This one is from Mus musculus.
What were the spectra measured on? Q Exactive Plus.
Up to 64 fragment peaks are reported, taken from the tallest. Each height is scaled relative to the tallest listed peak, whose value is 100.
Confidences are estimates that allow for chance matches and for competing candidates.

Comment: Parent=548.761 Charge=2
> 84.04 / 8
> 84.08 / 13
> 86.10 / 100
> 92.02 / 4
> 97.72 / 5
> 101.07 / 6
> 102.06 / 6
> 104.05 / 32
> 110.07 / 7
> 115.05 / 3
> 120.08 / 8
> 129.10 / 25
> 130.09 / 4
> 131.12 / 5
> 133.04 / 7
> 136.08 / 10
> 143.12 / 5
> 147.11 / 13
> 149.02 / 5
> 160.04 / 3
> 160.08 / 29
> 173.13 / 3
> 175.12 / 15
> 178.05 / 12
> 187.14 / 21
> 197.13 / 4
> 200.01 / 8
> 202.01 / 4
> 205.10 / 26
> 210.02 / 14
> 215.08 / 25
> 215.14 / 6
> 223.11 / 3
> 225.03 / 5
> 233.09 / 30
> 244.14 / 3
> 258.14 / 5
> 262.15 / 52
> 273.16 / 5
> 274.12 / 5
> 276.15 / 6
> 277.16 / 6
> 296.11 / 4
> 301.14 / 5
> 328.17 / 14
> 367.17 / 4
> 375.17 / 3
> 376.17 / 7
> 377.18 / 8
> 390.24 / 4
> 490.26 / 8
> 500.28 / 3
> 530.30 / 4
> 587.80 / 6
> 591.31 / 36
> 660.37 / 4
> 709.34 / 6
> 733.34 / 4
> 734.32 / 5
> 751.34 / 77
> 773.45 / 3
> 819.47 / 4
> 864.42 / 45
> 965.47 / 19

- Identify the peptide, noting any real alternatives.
  MTIC[+57.0215]TLDSR
ID confidence: confident

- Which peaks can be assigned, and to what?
  86.10  L/I immonium
104.05  M immonium
133.04  C(cam) immonium
175.12  y1
187.14  int. TI-CO
197.13  int. TI-H2O
205.10  a2
215.08  b2-H2O
215.14  int. TI
233.09  b2
244.14  y2-H2O
262.15  y2
274.12  int. IC[+57.0215]
328.17  b3-H2O
367.17  y6-H2O 2+
375.17  int. TIC[+57.0215]
376.17  y6 2+
377.18  y3
490.26  y4
591.31  y5
751.34  y6
864.42  y7
965.47  y8

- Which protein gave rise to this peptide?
  Cell division cycle-associated protein 2 (Cdca2, Q14B71), residues 899 to 907.

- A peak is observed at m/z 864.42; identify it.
  The signal at m/z 864.42 corresponds to y7, namely the last 7 residues (ICTLDSR), charge 1+.

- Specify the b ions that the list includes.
  b2.

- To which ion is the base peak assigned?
  What appears at m/z 86.10 is L/I immonium, namely the immonium ion of leucine or isoleucine.